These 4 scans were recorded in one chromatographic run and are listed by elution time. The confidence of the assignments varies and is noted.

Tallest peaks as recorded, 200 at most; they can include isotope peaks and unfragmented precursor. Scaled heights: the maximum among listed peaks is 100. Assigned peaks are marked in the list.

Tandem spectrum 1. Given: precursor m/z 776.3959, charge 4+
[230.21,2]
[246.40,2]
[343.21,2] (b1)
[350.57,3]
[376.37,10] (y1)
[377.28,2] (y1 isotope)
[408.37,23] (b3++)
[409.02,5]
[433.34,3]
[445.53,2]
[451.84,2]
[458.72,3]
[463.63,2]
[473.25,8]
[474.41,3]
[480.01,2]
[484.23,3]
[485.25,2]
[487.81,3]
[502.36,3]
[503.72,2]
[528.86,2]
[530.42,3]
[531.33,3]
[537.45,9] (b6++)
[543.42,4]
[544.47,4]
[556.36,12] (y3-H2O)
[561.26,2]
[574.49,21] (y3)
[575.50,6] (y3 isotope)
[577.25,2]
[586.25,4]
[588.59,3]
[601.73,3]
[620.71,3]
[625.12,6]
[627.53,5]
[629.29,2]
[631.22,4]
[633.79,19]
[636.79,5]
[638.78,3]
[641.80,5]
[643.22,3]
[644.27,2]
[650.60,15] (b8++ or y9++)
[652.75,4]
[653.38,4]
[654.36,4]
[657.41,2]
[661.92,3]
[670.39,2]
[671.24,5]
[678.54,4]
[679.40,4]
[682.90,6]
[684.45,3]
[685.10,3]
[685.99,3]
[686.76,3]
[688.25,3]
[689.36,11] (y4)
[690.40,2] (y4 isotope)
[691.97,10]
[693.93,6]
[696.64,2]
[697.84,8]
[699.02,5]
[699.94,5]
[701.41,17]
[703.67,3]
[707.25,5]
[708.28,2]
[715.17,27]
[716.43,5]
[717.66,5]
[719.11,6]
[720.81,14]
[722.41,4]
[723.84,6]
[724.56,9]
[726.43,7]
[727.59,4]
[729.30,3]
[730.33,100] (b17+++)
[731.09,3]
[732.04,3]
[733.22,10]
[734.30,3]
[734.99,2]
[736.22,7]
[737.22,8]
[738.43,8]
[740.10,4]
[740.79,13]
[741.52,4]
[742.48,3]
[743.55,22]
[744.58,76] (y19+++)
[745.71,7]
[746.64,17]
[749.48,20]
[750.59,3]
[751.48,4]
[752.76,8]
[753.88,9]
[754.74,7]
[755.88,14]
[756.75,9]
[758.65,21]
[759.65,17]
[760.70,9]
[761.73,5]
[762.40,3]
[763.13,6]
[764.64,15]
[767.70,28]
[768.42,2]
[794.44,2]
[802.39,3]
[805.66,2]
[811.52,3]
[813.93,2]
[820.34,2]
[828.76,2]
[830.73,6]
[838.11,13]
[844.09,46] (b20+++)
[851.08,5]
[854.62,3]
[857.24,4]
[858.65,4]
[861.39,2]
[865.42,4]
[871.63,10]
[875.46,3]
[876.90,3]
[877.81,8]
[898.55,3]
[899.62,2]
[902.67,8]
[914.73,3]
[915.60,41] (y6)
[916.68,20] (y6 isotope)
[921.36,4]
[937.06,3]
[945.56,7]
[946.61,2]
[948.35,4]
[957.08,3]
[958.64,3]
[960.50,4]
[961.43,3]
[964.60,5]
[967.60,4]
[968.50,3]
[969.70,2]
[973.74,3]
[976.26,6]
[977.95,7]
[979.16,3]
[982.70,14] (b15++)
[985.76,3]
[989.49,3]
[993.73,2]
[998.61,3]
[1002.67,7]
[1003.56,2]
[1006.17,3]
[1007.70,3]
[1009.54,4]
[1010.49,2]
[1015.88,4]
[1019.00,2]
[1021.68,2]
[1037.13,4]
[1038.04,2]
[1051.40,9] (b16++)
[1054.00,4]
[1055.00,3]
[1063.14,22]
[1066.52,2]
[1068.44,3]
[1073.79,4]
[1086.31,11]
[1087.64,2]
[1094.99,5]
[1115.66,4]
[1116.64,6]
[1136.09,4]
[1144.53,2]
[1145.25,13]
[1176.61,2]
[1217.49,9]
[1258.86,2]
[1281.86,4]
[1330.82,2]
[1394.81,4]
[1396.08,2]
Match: [+229.1629]-IK[+229.1629]N[+0.9840]GSNPETTTSGGC[+57.0215]HSPEDTPK[+229.1629]
Est. probability: 80%
Other contenders: [+229.1629]-IK[+229.1629]NGSN[+0.9840]PETTTSGGC[+57.0215]HSPEDTPK[+229.1629] [15%]

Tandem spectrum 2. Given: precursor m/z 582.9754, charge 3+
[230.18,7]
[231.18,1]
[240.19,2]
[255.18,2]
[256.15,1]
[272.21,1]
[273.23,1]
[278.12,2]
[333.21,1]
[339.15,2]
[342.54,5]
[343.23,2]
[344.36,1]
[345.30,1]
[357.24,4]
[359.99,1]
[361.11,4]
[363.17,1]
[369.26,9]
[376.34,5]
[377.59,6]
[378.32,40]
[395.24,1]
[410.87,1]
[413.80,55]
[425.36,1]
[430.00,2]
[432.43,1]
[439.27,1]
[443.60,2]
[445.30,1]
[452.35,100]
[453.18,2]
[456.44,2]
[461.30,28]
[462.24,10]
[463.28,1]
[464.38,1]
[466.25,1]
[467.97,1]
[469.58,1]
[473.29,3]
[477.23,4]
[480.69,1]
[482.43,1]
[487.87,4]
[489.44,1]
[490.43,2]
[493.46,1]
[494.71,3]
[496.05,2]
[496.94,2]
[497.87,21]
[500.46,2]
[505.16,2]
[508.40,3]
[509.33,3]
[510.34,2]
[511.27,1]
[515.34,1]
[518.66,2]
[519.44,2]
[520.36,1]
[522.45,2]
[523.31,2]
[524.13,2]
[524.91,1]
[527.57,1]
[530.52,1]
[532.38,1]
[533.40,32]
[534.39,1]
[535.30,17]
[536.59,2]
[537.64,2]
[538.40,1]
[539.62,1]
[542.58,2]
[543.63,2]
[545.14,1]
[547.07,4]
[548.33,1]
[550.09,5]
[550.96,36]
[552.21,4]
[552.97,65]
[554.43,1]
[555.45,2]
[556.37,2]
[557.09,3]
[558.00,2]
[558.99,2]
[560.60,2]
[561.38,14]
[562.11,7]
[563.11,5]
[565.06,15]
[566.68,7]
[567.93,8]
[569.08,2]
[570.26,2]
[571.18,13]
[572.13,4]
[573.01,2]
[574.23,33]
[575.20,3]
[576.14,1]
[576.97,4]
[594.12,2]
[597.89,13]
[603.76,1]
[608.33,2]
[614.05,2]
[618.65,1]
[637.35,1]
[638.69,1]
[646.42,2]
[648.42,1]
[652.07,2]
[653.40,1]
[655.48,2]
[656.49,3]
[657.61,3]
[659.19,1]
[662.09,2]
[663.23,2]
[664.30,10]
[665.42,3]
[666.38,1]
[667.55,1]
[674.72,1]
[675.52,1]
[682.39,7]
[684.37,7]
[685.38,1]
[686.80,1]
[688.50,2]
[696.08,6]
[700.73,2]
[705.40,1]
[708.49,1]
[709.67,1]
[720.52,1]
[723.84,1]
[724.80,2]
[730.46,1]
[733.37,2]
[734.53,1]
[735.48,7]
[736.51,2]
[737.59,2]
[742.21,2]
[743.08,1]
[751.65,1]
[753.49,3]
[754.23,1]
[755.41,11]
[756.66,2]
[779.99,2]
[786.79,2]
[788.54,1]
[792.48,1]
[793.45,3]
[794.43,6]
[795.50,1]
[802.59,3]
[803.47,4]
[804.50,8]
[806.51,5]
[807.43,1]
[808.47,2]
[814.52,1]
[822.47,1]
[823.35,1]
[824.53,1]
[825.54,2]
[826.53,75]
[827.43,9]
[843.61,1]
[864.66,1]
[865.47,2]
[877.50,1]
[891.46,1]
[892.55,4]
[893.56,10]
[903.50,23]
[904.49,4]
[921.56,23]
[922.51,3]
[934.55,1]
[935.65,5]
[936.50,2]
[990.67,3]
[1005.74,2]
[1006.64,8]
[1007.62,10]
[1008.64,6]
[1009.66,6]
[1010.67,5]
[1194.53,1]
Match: no confident match

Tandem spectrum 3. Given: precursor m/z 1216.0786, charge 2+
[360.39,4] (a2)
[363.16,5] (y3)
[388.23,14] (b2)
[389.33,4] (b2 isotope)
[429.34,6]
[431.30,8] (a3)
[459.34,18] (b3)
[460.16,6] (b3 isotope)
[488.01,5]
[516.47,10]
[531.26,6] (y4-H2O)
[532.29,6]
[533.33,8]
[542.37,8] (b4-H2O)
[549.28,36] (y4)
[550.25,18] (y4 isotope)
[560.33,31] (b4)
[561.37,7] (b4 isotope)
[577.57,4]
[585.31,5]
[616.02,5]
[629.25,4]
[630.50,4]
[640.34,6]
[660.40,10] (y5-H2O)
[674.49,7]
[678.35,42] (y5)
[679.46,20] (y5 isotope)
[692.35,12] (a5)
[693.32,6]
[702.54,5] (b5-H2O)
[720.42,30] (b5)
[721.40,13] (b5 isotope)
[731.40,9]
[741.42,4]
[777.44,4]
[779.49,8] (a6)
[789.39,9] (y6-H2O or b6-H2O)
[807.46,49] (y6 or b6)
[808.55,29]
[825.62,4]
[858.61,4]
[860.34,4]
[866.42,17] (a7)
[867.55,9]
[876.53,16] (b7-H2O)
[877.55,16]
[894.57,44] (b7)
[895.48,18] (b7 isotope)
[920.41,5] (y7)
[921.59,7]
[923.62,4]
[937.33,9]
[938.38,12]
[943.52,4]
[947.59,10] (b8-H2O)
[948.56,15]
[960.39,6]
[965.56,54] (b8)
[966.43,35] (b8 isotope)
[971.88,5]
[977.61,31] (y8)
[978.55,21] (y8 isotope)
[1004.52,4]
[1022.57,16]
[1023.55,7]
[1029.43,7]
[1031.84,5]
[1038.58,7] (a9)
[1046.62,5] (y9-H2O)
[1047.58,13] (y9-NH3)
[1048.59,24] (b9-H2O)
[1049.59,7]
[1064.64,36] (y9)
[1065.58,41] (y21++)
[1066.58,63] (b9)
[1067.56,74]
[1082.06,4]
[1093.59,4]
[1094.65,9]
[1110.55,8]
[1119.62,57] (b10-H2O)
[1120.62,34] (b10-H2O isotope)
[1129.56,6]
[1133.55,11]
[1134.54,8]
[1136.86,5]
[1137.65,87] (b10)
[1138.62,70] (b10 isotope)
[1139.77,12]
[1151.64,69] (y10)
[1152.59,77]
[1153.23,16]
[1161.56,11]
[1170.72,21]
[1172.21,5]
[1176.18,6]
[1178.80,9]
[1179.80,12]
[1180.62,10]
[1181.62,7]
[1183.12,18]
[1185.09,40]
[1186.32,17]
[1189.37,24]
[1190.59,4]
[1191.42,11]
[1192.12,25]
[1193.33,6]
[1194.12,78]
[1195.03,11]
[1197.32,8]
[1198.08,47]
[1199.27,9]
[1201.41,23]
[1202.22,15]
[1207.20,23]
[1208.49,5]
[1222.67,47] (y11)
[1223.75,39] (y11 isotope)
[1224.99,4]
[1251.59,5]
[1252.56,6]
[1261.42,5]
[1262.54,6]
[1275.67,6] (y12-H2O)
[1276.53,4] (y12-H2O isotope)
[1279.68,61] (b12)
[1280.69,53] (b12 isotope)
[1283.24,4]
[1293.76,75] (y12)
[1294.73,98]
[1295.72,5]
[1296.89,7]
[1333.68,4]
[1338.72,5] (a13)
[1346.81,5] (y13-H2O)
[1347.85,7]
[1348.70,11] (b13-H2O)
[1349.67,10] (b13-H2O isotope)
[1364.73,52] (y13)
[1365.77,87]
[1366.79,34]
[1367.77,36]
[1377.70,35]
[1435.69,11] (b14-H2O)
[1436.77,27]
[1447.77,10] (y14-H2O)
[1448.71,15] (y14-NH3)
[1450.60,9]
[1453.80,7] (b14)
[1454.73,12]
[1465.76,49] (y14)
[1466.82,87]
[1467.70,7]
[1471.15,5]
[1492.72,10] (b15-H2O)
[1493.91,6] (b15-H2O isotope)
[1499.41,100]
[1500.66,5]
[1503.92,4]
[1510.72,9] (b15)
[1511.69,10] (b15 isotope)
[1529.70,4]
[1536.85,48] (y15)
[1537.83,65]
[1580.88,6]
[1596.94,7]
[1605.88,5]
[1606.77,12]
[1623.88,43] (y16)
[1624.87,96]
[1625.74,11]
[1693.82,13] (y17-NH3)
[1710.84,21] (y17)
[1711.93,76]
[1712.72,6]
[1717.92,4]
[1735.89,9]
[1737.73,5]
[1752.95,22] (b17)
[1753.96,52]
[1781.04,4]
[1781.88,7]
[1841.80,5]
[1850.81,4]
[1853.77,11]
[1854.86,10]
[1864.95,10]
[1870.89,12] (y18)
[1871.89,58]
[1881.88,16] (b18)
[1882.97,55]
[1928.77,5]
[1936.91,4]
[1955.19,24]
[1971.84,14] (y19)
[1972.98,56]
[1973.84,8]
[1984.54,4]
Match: [+229.1629]-ASATC[+57.0215]SSATAAASSGLEEWTSR at M+1
Est. probability: 99%

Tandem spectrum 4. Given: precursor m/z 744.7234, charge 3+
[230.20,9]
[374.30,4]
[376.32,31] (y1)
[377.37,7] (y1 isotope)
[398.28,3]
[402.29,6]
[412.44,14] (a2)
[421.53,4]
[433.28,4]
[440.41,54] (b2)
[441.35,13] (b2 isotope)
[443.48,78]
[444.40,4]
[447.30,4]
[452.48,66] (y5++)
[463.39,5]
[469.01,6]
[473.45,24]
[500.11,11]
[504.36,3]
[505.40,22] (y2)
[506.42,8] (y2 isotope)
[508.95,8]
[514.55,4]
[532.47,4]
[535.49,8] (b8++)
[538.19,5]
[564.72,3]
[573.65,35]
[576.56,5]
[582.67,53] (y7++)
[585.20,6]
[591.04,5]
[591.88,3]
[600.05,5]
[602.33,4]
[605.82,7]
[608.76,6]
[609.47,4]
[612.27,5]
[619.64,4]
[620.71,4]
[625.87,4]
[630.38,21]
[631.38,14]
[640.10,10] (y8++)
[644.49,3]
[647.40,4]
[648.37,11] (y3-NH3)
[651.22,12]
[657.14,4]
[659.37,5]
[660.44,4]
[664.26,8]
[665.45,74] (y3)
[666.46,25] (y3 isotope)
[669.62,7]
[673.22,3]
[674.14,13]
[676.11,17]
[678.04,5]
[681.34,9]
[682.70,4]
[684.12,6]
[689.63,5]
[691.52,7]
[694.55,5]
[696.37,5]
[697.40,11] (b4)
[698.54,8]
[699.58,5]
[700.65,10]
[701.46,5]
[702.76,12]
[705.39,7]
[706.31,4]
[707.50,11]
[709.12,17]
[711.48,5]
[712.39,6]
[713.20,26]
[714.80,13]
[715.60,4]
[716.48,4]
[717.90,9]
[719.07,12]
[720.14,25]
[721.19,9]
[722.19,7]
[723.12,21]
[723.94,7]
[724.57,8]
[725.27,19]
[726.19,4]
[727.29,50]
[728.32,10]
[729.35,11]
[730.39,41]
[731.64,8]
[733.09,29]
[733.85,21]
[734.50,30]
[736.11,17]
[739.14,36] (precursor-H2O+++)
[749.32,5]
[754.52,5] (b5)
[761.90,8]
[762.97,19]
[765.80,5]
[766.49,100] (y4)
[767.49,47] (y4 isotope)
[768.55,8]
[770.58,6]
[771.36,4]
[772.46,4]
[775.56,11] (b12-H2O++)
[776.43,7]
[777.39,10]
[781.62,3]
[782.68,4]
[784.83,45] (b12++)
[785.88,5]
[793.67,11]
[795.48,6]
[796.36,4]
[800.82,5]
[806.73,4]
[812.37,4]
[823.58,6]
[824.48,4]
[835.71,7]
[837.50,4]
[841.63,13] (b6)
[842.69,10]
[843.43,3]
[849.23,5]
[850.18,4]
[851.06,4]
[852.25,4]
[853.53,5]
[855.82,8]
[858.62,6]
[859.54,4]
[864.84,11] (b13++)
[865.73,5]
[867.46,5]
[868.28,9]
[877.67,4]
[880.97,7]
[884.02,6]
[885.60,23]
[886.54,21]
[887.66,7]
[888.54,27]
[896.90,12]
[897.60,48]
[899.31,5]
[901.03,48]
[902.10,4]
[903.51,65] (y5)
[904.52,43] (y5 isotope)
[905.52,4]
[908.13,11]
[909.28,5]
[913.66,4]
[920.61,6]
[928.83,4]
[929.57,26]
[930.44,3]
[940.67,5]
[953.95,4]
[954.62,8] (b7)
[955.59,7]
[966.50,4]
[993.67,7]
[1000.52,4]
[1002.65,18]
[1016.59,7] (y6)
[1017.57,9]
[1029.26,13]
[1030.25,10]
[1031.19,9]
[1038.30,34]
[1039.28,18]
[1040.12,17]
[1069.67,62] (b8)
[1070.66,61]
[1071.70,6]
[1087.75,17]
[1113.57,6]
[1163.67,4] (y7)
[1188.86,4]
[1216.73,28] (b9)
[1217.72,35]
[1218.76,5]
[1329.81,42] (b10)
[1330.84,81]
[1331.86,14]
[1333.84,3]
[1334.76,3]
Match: [+229.1629]-PLPC[+57.0215]GSLDFIHTC[+57.0215]EK[+229.1629]
Est. probability: 99%

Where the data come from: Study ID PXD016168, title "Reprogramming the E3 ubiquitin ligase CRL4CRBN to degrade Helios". Biological source: Homo sapiens. Conditions of this sample: run type: fraction series; strain: Jurkat; material: cells; health: T-cell acute lymphoblastic leukemia cell line; time: 4 hours; tmt channels: vehicle (DMSO) x3, ALV1 1 µM, ALV2 1 µM; fraction: 21. The digestion used trypsin. Spectra were recorded on Orbitrap Fusion Lumos using CID fragmentation. Low-resolution MS/MS; allow 0.5 m/z on fragment masses.